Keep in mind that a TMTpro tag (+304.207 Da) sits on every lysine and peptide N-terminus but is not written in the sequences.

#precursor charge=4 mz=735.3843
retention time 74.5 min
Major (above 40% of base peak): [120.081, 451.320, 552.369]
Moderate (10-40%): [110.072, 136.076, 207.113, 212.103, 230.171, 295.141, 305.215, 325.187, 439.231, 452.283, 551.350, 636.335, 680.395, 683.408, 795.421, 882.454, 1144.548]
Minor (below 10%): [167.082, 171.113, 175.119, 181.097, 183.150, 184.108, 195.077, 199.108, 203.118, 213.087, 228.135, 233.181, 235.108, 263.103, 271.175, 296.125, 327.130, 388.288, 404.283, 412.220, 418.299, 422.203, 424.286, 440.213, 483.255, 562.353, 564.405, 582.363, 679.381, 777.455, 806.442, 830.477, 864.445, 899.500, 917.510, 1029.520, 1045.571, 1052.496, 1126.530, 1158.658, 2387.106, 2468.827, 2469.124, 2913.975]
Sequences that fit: {"FVEDSFDPNINPTIGASFMTK": "high"}
Molecular formula: C121[13C]14H206N26[15N]4O40S
Mass error: +0.1 ppm
Share of listed intensity explained: 75%
Species: Homo sapiens
Measured neutral mass: 2937.508 Da
Order taken from the database: P8-T13, G15-A16
Ion assignments: F immonium 120.081, IG internal 171.113, PT-H2O internal 181.097, PN-CO internal 184.108, PT internal 199.108, SF-CO internal 207.113, PN internal 212.103, DP internal 213.087, NI internal 228.135, SF internal 235.108, FD internal 263.103, intact tag 305.215, PNI internal 325.187, DPN internal 327.130, a1 424.286, PNIN internal 439.231, DPNI internal 440.213, y1 451.320, b1 452.283, b2 551.350, y2 552.369, b3 680.395, y3 683.408, b4 795.421, y4 830.477, b5-H2O 864.445, b5 882.454, y5-H2O 899.500, y5 917.510, b6 1029.520, y7 1045.571, b7-H2O 1126.530, b7 1144.548, y8 1158.658

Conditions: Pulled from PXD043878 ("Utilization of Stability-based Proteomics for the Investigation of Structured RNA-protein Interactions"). Species of origin: Homo sapiens. Recorded for this sample: strain: LNCaP; material: nuclear lysate. Proteolytic enzyme: trypsin. Instrument and fragmentation method: Orbitrap Exploris 480, HCD.